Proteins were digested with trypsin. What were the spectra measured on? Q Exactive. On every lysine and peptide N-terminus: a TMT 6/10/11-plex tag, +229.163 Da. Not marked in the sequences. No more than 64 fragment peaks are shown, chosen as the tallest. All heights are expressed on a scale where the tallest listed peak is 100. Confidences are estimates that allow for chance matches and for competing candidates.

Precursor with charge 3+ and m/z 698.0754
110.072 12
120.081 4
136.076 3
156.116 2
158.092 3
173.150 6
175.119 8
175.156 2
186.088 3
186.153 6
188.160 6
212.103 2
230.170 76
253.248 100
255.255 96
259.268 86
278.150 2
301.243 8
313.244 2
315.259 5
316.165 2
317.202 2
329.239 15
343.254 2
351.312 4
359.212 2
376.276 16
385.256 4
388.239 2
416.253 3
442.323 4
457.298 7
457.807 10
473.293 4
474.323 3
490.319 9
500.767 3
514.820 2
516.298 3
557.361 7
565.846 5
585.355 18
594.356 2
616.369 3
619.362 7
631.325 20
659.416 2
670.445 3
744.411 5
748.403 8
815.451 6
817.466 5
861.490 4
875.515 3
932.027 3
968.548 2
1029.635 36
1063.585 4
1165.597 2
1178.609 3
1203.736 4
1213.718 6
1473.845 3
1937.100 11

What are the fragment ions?
376.28 [y1 +K] | 490.32 [y2 +N] | 619.36 [y3 +E] | 748.40 [y4 +E] | 861.49 [y5 +L] | 1063.59 [y7 +TT] | 1178.61 [y8 +D] | 329.24 [b1 +V] | 442.32 [b2 +L] | 457.81 [b4^2 +KD] | 1029.64 [b5 +D] | 565.85 [b6^2 +T] | 616.37 [b7^2 +T] | 1473.85 [b9 +LE] | 473.29 [y2-NH3] | 1213.72 [b7-H2O] | 301.24 [a1] | 230.17 [tag ion]

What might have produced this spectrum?
VLKDDTTLEENK
Confidence: 0.99
Close rivals: none close